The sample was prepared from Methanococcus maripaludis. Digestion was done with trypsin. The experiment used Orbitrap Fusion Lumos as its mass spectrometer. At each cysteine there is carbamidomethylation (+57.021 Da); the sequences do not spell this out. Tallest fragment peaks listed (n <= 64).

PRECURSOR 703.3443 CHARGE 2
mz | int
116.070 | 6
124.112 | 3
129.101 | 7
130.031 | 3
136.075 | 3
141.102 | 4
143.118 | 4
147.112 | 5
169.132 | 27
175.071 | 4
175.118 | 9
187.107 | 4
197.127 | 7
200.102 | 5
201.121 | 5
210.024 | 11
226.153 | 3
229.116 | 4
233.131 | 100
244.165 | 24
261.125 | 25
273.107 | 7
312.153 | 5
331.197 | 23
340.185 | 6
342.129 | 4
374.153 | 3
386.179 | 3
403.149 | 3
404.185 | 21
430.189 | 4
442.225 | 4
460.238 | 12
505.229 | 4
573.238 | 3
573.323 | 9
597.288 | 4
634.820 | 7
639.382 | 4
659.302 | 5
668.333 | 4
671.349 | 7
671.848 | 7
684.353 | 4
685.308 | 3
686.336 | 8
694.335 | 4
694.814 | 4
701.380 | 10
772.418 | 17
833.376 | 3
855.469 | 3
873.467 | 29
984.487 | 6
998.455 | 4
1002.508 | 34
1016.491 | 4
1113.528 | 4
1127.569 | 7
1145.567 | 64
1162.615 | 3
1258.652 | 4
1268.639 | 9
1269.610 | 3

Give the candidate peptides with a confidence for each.
1) M[Oxidation]IE[Methyl]ETAQIESPK (good)

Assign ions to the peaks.
129.101: y1-H2O, 147.112: y1, 197.127: b2-CH4SO, 200.102: internal AQ, 226.153: y2-H2O, 233.131: a2, 244.165: y2, 261.125: b2, 273.107: internal E[Methyl]E, 331.197: y3, 340.185: b3-CH4SO, 374.153: internal E[Methyl]ET, 404.185: b3, 430.189: internal ETAQ, 442.225: y4-H2O, 460.238: y4, 573.323: y5, 671.349: prec-CH4SO^2, 671.848: prec-CH4SO^2 M+1, 684.353: y6-NH3, 694.335: prec-H2O^2, 701.380: y6, 772.418: y7, 833.376: b7, 873.467: y8, 1002.508: y9, 1145.567: y10, 1258.652: y11